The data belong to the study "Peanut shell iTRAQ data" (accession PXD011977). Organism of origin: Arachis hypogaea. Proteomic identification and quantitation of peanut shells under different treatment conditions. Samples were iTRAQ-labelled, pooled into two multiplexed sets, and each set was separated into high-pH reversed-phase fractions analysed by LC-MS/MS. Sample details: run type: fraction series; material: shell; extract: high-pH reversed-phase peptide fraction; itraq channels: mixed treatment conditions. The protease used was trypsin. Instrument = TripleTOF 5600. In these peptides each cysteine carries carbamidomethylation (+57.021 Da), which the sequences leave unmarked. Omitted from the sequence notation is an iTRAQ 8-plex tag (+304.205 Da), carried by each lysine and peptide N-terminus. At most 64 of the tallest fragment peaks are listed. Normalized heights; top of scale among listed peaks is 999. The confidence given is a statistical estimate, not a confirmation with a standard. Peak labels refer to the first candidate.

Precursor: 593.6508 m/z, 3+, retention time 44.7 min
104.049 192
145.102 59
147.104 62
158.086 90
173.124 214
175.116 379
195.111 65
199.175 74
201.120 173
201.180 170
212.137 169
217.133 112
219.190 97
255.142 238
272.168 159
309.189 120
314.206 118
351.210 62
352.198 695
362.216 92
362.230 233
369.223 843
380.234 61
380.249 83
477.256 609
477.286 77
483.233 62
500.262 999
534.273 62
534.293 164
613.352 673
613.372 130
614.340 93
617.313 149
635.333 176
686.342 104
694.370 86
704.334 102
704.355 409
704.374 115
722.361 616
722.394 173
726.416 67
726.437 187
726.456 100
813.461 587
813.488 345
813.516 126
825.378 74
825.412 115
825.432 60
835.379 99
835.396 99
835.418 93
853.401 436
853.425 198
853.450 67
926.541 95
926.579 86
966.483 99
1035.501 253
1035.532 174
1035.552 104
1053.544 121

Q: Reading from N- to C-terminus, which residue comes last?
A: Residue: arginine (R).

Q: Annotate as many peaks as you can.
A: y4 500.262 | y3 369.223 | y3-NH3 352.198 | y5 613.352 | b5 722.361 | b2 477.256 | y7 813.461 | b6 853.401 | b5-H2O 704.355 | y1 175.116 | b8-H2O 1035.501 | y2-NH3 255.142 | b1 362.230 | y6 726.437 | b4 635.333 | y2 272.168 | b4-H2O 617.313 | int. ISL 314.206 | b7 966.483 | b6-H2O 835.396 | y8 926.541 | y11-H2O++ 614.340 | int. PP 195.111 | b3 534.273 | y3-H2O 351.210 | y4-NH3 483.233

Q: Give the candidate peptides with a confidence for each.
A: GN(deam)GTSMISLIMPPR 0.99